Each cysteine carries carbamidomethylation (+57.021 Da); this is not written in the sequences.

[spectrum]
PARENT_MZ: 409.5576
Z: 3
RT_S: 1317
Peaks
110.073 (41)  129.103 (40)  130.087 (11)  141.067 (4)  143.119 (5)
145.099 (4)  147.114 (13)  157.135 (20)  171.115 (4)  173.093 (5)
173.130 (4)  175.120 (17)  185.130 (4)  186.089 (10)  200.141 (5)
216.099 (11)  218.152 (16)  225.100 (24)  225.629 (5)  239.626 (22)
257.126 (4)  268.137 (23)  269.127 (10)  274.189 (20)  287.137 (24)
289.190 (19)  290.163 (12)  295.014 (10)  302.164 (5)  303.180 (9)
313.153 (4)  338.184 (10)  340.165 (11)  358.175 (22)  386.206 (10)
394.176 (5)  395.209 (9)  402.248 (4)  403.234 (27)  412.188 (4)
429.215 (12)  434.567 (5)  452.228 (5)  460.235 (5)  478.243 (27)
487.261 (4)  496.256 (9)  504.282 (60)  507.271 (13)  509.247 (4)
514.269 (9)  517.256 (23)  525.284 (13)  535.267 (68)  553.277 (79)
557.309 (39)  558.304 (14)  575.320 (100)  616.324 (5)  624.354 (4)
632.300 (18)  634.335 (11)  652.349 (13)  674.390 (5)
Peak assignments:
ion	m/z
y1 +K	147.114
y2 +A	218.152
y3 +A	289.190
y3²⁺	145.099
y4 +N	403.234
y5 +T	504.282
y6 +A	575.320
y7 +V	674.390
b2 +HS	225.100
b3 +L	338.184
b4 +G	395.209
b5 +T	496.256
b6 +G	553.277
b7 +V	652.349
y1-H2O	129.103
y1-NH3	130.087
y2-H2O	200.141
y4-NH3	386.206
y6-H2O	557.309
b5-H2O	478.243
b5-H2O²⁺	239.626
b6-H2O	535.267
b6-H2O²⁺	268.137
b7-H2O	634.335
a6	525.284
a7	624.354
internal LG-CO	143.119
internal LG	171.115
internal AT	173.093
internal NA	186.089
internal TN	216.099
internal NAA	257.126
internal ATN-H2O	269.127
internal ATN	287.137
internal ATNA	358.175
immonium H	110.073
Best hit: HSLGTGVATNAAK, 99%
Elemental formula: C51H87N17O18
Calculated mass: 1225.6415 Da
Mass error: +7.7 ppm
Cleavages seen: 11 of 12
Organism: Homo sapiens
Residues whose order the peaks leave open: H1-S2

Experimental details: In terms of species, the sample is from Homo sapiens. MS2 fragmentation method: HCD.